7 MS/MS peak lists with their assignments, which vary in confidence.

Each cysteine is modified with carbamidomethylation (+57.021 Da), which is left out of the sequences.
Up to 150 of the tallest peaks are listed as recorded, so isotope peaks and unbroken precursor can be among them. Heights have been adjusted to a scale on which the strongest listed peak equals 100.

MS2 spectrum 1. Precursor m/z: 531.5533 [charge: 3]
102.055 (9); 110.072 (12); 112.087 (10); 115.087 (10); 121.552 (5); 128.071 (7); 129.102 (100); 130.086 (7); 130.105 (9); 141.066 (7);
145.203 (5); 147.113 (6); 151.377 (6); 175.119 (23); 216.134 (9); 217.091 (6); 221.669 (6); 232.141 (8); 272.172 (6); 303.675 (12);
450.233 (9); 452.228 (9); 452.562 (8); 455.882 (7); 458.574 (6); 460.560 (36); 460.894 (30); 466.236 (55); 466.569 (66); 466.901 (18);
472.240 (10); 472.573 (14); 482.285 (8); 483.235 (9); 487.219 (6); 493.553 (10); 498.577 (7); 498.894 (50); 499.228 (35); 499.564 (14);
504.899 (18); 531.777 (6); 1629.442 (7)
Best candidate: unidentified

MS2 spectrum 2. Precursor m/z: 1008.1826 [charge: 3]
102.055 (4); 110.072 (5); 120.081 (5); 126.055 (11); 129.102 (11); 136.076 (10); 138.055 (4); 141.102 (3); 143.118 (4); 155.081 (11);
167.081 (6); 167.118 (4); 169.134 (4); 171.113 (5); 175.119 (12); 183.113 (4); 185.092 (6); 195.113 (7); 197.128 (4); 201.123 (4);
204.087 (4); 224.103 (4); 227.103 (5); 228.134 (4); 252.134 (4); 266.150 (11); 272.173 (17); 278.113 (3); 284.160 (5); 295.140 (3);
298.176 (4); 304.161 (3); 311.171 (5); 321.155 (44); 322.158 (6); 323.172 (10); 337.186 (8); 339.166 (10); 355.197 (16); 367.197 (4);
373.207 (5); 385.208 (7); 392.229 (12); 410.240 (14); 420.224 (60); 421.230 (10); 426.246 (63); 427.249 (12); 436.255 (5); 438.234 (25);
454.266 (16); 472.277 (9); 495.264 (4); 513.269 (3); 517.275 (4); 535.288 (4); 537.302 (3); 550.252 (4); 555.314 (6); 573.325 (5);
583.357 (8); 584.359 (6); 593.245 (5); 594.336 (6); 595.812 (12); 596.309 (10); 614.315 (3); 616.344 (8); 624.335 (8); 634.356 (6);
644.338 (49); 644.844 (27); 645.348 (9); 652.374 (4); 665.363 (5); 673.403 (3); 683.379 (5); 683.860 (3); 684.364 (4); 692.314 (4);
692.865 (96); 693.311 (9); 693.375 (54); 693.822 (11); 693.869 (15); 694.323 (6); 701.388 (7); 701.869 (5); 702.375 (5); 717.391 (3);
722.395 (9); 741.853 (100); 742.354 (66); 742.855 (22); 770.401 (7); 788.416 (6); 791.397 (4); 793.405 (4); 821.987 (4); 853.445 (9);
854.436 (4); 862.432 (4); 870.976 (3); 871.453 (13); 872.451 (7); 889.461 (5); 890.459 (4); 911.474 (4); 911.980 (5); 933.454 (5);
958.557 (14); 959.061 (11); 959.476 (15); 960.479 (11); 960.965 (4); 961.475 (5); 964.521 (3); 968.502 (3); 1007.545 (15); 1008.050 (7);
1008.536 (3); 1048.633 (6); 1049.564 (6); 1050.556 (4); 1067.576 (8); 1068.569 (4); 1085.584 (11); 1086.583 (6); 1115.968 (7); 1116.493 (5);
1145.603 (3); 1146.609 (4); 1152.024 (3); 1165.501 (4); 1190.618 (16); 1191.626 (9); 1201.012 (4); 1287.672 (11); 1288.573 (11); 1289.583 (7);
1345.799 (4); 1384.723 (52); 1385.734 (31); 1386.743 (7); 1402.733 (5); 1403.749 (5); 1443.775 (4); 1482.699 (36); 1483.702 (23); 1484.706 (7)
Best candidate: no peptide assigned

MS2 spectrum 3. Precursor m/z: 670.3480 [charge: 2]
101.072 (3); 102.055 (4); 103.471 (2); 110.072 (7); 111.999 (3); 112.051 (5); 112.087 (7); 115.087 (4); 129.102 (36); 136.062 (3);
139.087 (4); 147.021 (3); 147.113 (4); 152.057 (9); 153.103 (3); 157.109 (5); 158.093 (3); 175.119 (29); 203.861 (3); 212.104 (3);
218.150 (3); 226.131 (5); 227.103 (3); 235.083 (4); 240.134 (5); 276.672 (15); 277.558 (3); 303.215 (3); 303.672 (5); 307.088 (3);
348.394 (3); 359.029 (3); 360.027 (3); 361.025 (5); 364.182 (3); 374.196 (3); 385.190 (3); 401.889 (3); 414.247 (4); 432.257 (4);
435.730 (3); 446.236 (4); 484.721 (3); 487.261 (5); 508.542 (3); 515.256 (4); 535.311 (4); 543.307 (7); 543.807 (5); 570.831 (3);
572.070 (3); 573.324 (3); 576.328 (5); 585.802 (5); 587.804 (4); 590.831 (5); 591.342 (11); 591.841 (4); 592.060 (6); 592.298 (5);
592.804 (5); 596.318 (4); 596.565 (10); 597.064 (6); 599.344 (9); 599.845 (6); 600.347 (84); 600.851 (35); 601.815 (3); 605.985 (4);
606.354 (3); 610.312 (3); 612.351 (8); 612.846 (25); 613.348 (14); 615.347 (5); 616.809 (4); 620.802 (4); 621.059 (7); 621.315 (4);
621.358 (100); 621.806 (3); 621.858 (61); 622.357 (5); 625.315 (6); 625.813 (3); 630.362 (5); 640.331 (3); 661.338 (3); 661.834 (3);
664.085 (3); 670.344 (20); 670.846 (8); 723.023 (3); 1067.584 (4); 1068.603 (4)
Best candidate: unidentified

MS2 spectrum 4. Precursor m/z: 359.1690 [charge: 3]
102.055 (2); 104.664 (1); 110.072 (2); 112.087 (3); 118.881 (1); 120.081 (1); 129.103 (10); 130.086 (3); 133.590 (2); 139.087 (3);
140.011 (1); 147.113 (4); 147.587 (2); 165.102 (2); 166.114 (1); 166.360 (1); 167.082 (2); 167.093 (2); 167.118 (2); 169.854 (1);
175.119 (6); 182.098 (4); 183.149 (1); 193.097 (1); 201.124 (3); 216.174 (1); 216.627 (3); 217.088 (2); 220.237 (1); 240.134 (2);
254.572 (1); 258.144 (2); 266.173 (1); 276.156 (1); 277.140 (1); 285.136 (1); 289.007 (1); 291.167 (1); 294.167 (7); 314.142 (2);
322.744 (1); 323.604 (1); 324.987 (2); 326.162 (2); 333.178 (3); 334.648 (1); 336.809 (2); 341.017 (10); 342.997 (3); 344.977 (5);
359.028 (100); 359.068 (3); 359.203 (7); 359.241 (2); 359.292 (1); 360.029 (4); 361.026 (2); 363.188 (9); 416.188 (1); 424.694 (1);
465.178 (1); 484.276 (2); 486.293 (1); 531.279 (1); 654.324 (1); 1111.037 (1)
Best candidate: unidentified

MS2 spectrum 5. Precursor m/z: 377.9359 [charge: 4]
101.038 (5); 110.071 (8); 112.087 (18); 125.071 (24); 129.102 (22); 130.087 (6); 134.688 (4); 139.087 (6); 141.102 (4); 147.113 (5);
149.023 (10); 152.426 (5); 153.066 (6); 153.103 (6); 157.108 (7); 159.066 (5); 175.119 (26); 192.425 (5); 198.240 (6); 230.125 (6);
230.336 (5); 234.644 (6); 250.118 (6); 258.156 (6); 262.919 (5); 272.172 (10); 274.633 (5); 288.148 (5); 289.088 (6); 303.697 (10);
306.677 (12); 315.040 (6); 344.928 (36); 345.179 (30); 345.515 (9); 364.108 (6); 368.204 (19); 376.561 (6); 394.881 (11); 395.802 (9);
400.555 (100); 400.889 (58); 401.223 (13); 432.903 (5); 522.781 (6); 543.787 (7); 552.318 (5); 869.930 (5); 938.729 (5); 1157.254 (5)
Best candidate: unidentified

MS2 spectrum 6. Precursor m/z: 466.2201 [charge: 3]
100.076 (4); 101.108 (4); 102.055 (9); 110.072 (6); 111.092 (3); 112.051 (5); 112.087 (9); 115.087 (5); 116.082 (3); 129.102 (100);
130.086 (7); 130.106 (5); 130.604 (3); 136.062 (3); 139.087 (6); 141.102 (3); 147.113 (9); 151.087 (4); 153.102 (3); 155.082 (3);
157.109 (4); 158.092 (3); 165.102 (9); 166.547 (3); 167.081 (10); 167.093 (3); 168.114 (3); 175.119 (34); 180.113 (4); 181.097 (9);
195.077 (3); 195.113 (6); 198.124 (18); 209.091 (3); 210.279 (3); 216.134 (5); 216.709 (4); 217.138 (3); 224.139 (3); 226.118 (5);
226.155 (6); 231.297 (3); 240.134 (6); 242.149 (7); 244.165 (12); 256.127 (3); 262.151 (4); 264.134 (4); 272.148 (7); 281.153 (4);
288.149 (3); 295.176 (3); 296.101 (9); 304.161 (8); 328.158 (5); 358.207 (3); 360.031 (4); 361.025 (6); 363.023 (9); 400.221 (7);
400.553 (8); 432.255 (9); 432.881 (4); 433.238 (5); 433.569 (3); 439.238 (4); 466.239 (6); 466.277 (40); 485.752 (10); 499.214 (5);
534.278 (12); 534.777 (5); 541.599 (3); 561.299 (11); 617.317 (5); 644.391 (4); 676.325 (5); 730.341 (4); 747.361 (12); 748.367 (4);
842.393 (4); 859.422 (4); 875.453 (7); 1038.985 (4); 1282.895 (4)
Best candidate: unassigned

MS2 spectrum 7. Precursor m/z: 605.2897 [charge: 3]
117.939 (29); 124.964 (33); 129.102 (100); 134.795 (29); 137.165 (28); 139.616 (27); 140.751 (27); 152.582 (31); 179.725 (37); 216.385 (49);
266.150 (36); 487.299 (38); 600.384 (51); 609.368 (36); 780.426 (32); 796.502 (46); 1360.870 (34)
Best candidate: no confident match

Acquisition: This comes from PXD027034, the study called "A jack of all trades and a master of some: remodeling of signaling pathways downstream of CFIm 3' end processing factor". The origin of the sample is Homo sapiens. The instrument used was Q Exactive HF.